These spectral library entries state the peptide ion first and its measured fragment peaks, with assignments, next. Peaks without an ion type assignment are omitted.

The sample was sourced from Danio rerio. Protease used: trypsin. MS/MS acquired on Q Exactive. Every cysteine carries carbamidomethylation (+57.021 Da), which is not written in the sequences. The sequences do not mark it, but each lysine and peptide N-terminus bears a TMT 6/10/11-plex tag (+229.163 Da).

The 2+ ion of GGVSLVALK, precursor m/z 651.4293
	230.170 ... 100 whole tag
	259.197 ... 3 a1
	287.192 ... 4 b1
	316.219 ... 4 a2
	344.213 ... 10 b2
	376.276 ... 28 y1
	415.287 ... 10 a3
	443.282 ... 11 b3
	489.361 ... 11 y2
	502.320 ... 3 a4
	512.302 ... 4 b4-H2O
	530.314 ... 23 b4
	560.397 ... 20 y3
	615.403 ... 10 a5
	625.385 ... 3 b5-H2O
	643.398 ... 25 b5
	659.466 ... 10 y4
	714.470 ... 4 a6
	742.467 ... 22 b6
	772.554 ... 4 y5
	813.503 ... 18 b7
	859.583 ... 4 y6
	926.591 ... 4 b8
Confidence in the match: high

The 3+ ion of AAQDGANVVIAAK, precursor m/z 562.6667
	158.093 ... 4 int AN-CO
	186.087 ... 4 int AN
	230.171 ... 59 whole tag
	273.214 ... 5 a1
	301.208 ... 7 b1
	372.246 ... 24 b2
	376.277 ... 45 y1
	447.313 ... 54 y2
	500.304 ... 29 b3
	518.350 ... 76 y3
	615.331 ... 39 b4
	631.435 ... 59 y4
	672.352 ... 53 b5
	715.394 ... 18 a6
	730.505 ... 13 y5
	743.389 ... 53 b6
	829.437 ... 18 a7
	857.432 ... 100 b7
	956.498 ... 14 b8
	1055.568 ... 4 b9
Confidence in the match: high